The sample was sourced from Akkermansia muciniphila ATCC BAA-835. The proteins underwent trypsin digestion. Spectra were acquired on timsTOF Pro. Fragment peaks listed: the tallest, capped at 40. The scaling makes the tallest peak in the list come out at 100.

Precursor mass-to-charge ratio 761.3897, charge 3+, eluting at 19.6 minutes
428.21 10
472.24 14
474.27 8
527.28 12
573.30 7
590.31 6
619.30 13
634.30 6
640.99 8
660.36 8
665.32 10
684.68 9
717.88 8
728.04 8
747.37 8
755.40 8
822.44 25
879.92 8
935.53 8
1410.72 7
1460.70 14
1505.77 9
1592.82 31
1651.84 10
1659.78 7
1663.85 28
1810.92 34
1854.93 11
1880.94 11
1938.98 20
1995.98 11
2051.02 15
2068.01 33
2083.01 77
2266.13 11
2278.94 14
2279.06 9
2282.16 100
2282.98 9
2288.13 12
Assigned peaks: 2282.16 precursor, 1810.92 y(17), 2068.01 y(19), 1592.82 y(15), 1663.85 y(16), 822.44 y(7), 1938.98 y(18), 2051.02 y(19)-NH3, 472.24 b(4), 1460.70 b(14), 619.30 b(5), 1505.77 y(14), 717.88 y(13)++, 660.36 y(12)++, 935.53 y(8)
Putative peptide: TLEQFASADPSTVLPELHQAK (99%)
Mass error: -5.1 ppm; From protein: DUF4332 domain-containing protein (Amuc_0292, B2UMS8); Precursor neutral mass: 2281.147 Da; Residues the ladder does not order: T1-L2, P10-V13, P15-K21
Likely interfering peptide: TVSDVEELGHVDAALLC(+57.02)TPTR, 3+, precursor 761.71. Ions: 474.27 y(4), 747.37 y(6), 1880.94 y(17), 1995.98 y(18), 2083.01 y(19)